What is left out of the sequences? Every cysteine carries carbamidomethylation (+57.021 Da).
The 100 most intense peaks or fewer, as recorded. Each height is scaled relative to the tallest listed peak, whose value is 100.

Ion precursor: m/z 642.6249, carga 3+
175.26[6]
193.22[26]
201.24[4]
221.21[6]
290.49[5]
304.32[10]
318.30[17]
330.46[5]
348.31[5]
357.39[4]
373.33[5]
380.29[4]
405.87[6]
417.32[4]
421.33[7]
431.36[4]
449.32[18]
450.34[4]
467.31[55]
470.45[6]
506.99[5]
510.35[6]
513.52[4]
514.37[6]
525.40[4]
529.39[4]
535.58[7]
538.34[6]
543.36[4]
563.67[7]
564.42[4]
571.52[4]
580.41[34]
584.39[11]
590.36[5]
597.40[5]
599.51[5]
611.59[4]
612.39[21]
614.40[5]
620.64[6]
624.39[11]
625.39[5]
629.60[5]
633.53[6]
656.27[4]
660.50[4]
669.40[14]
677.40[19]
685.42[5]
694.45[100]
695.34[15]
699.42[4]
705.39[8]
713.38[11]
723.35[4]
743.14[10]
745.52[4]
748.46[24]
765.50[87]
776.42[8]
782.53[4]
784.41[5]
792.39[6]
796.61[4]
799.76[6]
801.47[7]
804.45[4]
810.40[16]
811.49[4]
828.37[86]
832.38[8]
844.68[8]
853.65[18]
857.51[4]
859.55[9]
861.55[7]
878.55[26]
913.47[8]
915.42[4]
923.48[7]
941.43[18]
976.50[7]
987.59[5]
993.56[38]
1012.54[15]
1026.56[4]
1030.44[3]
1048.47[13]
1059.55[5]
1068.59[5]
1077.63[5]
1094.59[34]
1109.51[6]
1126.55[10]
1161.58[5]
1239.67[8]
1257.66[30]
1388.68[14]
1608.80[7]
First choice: GYPGYMYTDLANLYER, probability 0.90
Modified residues: none; Calculated mass: 1924.8665 Da; Explained intensity: 58%; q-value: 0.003; Order not fixed by the main ion series: G1-Y2
Explained peaks: y1 at 175.26, y2 at 304.32, y3 at 467.31, y4 at 580.41, y5 at 694.45, y6 at 765.50, y7 at 878.55, y8 at 993.56, y9 at 1094.59, y10 at 1257.66, y10++ at 629.60, y11 at 1388.68, y12++ at 776.42, y13 at 1608.80, y14++ at 853.65, b2 at 221.21, b3 at 318.30, b5 at 538.34, b6 at 669.40, b7 at 832.38, b9 at 1048.47, b10 at 1161.58, y3-H2O at 449.32, y5-NH3 at 677.40, y6-NH3 at 748.46, y7-NH3 at 861.55, y9-NH3 at 1077.63, y10-H2O at 1239.67, y14-H2O++ at 844.68, b8-H2O at 915.42, b9-H2O at 1030.44, a2 at 193.22, a5 at 510.35, y5 iso1 at 695.34

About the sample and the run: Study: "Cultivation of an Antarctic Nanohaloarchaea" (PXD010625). Conditions of this sample: run type: fraction series; organism: Candidatus Nanohaloarchaeum antarcticus with Halorubrum lacusprofundi (enrichment co-culture); material: cells (whole cell protein extract); extract: SDS-PAGE gel slice, in-gel trypsin digest; fraction: gel slice 52-95 kDa. Enzyme used for proteolysis: trypsin. Measurements were performed with Orbitrap Fusion Lumos as the instrument. The fragment scans are low resolution (about ±0.5 m/z).